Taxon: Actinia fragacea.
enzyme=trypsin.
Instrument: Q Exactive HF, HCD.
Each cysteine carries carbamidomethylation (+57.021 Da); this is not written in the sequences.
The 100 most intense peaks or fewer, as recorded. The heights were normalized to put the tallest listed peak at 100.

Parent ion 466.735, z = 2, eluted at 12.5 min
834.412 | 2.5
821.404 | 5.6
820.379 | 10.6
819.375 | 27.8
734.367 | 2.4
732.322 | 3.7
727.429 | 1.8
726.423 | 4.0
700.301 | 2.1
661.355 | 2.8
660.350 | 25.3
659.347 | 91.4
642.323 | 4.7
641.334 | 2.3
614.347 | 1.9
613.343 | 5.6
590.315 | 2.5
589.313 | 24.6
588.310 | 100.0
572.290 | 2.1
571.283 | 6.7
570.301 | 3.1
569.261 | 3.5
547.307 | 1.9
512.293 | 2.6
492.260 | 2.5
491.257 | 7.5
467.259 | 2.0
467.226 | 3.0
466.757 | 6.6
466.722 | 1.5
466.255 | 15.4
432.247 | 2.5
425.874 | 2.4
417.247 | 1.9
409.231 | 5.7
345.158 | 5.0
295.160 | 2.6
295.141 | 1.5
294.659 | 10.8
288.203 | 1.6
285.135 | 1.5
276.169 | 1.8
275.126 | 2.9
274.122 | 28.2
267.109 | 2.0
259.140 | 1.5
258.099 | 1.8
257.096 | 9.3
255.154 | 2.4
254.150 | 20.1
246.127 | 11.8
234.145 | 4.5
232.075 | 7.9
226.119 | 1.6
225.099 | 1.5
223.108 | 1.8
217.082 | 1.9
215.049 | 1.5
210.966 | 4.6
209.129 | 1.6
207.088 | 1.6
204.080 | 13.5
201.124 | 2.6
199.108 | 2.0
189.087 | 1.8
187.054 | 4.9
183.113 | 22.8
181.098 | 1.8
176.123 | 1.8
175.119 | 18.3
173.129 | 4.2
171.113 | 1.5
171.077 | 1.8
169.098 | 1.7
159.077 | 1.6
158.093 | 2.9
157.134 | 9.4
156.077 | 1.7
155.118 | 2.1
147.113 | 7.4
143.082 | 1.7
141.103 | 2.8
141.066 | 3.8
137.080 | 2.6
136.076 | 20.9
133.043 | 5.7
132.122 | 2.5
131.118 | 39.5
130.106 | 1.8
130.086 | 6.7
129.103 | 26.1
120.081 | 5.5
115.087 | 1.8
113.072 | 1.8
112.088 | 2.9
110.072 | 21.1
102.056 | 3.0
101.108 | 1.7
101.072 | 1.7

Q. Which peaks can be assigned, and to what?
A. 175.119 = y1 +R, 276.169 = y2 +T, 491.257 = y4 +SQ, 588.310 = y5 +P, 294.659 = y5++, 659.347 = y6 +A, 819.375 = y7 +C, 274.122 = b2 +LC, 345.158 = b3 +A, 158.093 = y1-NH3, 259.140 = y2-NH3, 570.301 = y5-H2O, 571.283 = y5-NH3, 641.334 = y6-H2O, 642.323 = y6-NH3, 246.127 = a2, 141.103 = internal-AP-CO, 169.098 = internal-AP, 204.080 = internal-CA-CO, 232.075 = internal-CA, 101.072 = imm. Q, 112.088 = imm. R-NH3, 133.043 = imm. C(cam), 176.123 = y1 isotope, 275.126 = b2 isotope, 295.160 = y5++ isotope, 492.260 = y4 isotope, 572.290 = y5-NH3 isotope, 589.313 = y5 isotope, 590.315 = y5 2nd isotope, 660.350 = y6 isotope, 661.355 = y6 2nd isotope, 820.379 = y7 isotope

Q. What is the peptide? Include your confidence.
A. LCAPSQTR 99%

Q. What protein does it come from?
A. Uncharacterized protein LOC116294391 (LOC116294391, A0A6P8HNA2, Actinia tenebrosa), residues 432 to 439.

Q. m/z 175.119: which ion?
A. Peak at m/z 175.119, assigned y1: the last residue (R), charge 1+.

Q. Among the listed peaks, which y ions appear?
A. y1, y2, y4, y5, y6 and y7.